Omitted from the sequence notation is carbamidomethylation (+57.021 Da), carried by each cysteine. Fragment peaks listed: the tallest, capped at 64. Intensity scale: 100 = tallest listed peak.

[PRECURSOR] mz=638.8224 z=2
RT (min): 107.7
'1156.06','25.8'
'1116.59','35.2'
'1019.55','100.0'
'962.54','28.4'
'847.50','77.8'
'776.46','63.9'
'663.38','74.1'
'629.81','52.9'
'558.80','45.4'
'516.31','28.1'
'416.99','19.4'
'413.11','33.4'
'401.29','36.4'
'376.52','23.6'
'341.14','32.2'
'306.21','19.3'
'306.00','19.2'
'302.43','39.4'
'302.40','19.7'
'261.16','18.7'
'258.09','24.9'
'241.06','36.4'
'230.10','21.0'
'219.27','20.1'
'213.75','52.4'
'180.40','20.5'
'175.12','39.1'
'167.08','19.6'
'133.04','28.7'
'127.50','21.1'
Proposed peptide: CPGDALFDLLR [confident, 99%]
PTMs: only the fixed ones; Precursor error: +1.6 ppm; Matched intensity: 66%; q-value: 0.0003; Protein match: N-acetylmuramoyl-L-alanine amidase (PGLYRP2, Q96PD5); Species: Homo sapiens; Precursor neutral mass: 1275.630 Da; Peptide ends: one end was not made by the enzyme
Fragment ions: y_1 = 175.12; y_3 = 401.29; y_4 = 516.31; y_5 = 663.38; y_6 = 776.46; y_7 = 847.50; y_8 = 962.54; y_9 = 1019.55; y_10 = 1116.59; y_10++ = 558.80; b_2 = 258.09; a_1 = 133.04; a_2 = 230.10; p-H2O++ = 629.81; internal LF = 261.16; internal PGDA = 341.14

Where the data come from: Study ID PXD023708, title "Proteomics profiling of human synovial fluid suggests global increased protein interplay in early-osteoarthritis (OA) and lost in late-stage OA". The material is from Homo sapiens. Recorded for this sample: material: synovial fluid; clinical group: knee osteoarthritis. Protease for the digest: trypsin. The peptide ions were fragmented by HCD; the mass spectrometer was Q Exactive HF-X.